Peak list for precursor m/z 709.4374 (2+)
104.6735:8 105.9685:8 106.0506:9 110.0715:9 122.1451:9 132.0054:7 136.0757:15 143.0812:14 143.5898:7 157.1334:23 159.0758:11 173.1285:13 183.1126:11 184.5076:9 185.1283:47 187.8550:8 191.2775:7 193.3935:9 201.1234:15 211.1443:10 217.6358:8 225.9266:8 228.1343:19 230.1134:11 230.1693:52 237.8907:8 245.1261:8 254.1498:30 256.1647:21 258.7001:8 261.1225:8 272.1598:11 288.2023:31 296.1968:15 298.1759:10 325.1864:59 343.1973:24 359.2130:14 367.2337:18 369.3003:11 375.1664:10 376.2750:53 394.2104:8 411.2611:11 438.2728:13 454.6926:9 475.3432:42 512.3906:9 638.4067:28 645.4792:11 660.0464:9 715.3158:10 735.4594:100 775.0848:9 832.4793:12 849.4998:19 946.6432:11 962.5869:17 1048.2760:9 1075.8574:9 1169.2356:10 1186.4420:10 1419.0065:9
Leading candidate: LAASILNPYVK[TMT6plex] [0.99]
Modified residues: a TMT 6/10/11-plex tag on K11 | Molecular formula: C64[13C]4H113N14[15N]O17 | Error: +4.2 ppm | Backbone bonds with an ion: 9 of 10 | Residues the ladder does not order: L1-A2
Peak identities: 136.0757 = immonium Y | 143.0812 = AA internal | 157.1334 = a_2+ | 159.0758 = AS internal | 173.1285 = SI-CO internal | 183.1126 = SI-H2O internal | 185.1283 = b_2+ | 201.1234 = SI internal | 228.1343 = LN internal | 230.1134 = AAS internal | 230.1693 = intact tag | 254.1498 = ASI-H2O internal | 256.1647 = b_3+ | 261.1225 = PY internal | 272.1598 = ASI internal | 325.1864 = b_4-H2O+ | 343.1973 = b_4+ | 375.1664 = NPY internal | 376.2750 = y_1+ | 438.2728 = b_5-H2O+ | 475.3432 = y_2+ | 638.4067 = y_3+ | 735.4594 = y_4+ | 832.4793 = y_5-NH3+ | 849.4998 = y_5+ | 962.5869 = y_6+

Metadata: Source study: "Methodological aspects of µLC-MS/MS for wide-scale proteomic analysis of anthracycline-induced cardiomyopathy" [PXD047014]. The material is from Oryctolagus cuniculus. The sample: strain: New Zealand White; material: left ventricular myocardium; tmt channels: daunorubicin-treated and saline control, 3 animals each. The digestion used trypsin. The peptide ions were fragmented by HCD; the mass spectrometer was Q Exactive.